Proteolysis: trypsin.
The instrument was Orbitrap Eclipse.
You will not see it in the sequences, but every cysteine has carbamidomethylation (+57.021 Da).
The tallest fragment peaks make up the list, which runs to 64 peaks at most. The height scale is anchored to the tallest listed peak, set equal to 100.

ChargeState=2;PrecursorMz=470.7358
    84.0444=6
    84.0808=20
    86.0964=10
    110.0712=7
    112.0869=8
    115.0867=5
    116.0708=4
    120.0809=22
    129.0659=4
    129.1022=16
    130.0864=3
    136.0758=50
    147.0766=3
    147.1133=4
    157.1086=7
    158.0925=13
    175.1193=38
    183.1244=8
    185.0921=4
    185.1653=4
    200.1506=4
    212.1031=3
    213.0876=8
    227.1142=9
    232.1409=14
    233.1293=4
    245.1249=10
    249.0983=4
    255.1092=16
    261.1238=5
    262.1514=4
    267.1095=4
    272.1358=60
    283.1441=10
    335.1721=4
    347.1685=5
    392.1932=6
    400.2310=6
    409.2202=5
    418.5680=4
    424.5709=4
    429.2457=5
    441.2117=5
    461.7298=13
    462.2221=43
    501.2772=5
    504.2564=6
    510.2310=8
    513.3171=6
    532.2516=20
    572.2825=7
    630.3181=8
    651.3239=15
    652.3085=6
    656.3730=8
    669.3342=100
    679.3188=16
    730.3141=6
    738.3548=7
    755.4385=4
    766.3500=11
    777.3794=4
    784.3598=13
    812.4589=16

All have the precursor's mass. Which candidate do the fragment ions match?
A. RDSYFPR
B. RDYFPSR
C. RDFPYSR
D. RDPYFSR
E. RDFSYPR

D fits best. Number of matched b and y ions: 6 for A, 8 for B, 8 for C, 11 for D and 6 for E.

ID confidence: 99%
Ion assignments: y1 (175.1193) | y2 (262.1514) | y3 (409.2202) | y4 (572.2825) | y5 (669.3342) | y5(2+) (335.1721) | y6 (784.3598) | b2 (272.1358) | b4 (532.2516) | b5 (679.3188) | b6 (766.3500) | y1-18 (157.1086) | y1-17 (158.0925) | y2-17 (245.1249) | y3-17 (392.1932) | y5-18 (651.3239) | y5-17 (652.3085) | b2-17 (255.1092) | a4 (504.2564) | a6 (738.3548) | parent-18(2+) (461.7298) | parent-17(2+) (462.2221) | internal DP-28 (185.0921) | internal DP (213.0876) | internal PY-28 (233.1293) | internal PY (261.1238) | imm. R-17 (112.0869) | imm. F (120.0809) | imm. Y (136.0758)